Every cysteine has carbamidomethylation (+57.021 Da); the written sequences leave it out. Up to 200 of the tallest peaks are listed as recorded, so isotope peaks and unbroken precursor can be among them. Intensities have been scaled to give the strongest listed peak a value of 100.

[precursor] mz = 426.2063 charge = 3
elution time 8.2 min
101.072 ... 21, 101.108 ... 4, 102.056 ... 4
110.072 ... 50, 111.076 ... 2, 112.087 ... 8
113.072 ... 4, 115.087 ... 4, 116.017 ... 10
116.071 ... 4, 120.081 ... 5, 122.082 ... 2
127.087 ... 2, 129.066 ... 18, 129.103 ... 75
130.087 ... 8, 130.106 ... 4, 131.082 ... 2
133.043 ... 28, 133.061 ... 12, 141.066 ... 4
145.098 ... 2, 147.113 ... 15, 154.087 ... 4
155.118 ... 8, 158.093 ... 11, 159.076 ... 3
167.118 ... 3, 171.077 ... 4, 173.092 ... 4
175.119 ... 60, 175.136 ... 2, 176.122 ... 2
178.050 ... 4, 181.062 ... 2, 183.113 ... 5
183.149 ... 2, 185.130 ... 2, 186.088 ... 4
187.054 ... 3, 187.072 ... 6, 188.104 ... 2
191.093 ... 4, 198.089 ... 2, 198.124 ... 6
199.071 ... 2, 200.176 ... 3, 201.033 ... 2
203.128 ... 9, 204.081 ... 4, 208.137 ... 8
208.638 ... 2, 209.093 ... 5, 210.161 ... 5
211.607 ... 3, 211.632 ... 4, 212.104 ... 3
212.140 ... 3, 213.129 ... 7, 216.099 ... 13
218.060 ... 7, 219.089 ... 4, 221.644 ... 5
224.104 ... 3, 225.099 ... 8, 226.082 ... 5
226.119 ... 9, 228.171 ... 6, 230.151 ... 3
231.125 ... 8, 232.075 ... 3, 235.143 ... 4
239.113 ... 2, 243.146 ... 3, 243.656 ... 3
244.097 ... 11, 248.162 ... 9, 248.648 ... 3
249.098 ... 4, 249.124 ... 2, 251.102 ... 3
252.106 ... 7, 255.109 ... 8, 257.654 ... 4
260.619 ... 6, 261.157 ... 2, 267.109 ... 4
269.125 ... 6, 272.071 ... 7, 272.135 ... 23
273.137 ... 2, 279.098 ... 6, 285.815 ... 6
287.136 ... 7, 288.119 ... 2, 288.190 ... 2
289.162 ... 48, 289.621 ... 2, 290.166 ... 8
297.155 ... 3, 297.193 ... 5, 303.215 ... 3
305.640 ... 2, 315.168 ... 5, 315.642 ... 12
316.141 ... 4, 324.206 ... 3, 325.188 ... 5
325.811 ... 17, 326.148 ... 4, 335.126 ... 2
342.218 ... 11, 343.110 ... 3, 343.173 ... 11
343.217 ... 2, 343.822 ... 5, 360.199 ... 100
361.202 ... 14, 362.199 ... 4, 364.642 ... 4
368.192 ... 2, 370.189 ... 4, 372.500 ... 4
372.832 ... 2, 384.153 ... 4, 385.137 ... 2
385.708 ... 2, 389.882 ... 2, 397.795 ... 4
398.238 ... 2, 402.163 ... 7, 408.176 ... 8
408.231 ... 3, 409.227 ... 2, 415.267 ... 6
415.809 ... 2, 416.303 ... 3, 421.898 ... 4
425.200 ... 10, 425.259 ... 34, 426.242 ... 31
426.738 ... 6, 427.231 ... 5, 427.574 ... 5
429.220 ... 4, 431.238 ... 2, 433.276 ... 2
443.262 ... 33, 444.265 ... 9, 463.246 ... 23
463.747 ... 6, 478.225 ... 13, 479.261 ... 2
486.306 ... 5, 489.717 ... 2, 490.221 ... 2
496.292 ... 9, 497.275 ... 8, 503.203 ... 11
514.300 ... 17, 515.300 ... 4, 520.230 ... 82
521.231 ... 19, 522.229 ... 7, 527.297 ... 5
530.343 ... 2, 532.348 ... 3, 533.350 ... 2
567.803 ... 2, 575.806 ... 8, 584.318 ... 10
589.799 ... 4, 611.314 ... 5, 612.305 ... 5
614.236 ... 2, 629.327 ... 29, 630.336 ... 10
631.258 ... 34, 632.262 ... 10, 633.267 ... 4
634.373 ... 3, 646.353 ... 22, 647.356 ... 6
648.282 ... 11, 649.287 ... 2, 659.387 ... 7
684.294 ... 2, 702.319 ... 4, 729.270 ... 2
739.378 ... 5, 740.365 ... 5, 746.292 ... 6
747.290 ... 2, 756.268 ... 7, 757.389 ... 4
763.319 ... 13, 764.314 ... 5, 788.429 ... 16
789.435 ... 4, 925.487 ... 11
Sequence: KVNTADQCANR [99%]
Modifications: only the fixed ones
Share of listed intensity explained: 49%
Source protein: Hepatocyte growth factor (HGF, P14210)
Protein positions: 63-73
Observed mass: 1275.597 Da
Order not fixed by the main ion series: K1-V2
Fragment matches:
101.072 Imm-Q
101.108 a1+
112.087 Imm-R-NH3
133.043 Imm-C(cam)
145.098 internal TA-CO
158.093 y1-NH3+
159.076 internal AD-CO
173.092 internal TA
175.119 y1+
176.122 y1+ iso1
186.088 internal AN
187.072 internal AD
188.104 internal NT-CO
198.089 internal NT-H2O
200.176 a2+
204.081 internal CA-CO
210.161 b2-H2O+
213.129 b4-H2O++
216.099 internal NT
228.171 b2+
232.075 internal CA
248.648 b5-H2O++
252.106 y4-NH3++
257.654 b5++
260.619 y4++
269.125 internal NTA-H2O
272.135 y2-NH3+
273.137 y2-NH3+ iso1
287.136 internal NTA
288.119 internal TAD
289.162 y2+
290.166 y2+ iso1
315.168 b6++
324.206 b3-H2O+
325.188 b3-NH3+
342.218 b3+
343.173 y3-NH3+
360.199 y3+
361.202 y3+ iso1
370.189 b7-H2O++
402.163 internal NTAD
415.267 a4+
443.262 b4+
444.265 b4+ iso1
486.306 a5+
496.292 b5-H2O+
497.275 b5-NH3+
503.203 y4-NH3+
514.300 b5+
515.300 b5+ iso1
520.230 y4+
521.231 y4+ iso1
611.314 b6-H2O+
612.305 b6-NH3+
629.327 b6+
630.336 b6+ iso1
631.258 y5-NH3+
632.262 y5-NH3+ iso1
633.267 y5-NH3+ iso2
739.378 b7-H2O+
740.365 b7-NH3+
746.292 y6-NH3+
747.290 y6-NH3+ iso1
757.389 b7+
763.319 y6+

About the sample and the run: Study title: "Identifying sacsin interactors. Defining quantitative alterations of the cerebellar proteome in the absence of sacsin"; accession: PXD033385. Organisms in this study: Homo sapiens and Mus musculus. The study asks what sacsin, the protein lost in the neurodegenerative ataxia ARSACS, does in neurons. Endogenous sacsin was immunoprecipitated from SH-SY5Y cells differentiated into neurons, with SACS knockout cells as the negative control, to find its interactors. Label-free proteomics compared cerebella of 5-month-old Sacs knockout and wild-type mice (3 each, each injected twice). Recorded for this sample: strain: SH-SY5Y; material: SH-SY5Y cells differentiated into neurons; genotype: SACS knockout; treatment: anti-sacsin immunoprecipitation; extract: sacsin immunoprecipitation eluate; method: Q Exactive HF. The peptides result from digestion with trypsin. These are HCD spectra.